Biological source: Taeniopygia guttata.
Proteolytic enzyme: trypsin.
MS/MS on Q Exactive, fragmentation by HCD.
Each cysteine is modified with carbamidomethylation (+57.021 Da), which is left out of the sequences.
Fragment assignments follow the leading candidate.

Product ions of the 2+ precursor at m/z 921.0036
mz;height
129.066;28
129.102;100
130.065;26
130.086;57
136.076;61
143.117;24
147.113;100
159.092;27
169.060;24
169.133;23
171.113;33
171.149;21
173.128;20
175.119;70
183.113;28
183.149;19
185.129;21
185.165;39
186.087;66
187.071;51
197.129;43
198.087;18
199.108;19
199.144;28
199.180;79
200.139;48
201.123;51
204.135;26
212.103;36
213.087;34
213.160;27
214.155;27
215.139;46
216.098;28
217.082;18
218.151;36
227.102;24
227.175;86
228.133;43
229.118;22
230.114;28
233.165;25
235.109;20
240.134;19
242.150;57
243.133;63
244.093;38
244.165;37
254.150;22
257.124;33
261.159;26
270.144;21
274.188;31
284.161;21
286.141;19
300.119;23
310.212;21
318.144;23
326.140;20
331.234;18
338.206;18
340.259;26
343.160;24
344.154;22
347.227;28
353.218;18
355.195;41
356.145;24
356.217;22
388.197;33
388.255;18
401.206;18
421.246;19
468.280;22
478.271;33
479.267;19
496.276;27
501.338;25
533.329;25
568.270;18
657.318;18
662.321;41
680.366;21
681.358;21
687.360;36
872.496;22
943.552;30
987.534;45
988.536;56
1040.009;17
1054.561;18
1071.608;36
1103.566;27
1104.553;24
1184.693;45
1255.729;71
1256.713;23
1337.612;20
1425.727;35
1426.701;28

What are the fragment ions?
147.113 = y1 +K, 388.255 = y3 +QL, 501.338 = y4 +L, 872.496 = y7 +EEI, 943.552 = y8 +A, 1071.608 = y9 +Q, 1184.693 = y10 +I, 1255.729 = y11 +A, 186.087 = b2 +GQ, 257.124 = b3 +A, 657.318 = b7, 129.102 = y1-H2O, 130.086 = y1-NH3, 1054.561 = y9-NH3, 169.060 = b2-NH3, 568.270 = b6-H2O

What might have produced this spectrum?
GQATDIAIQAEEILQLK
Confidence in the match: 0.99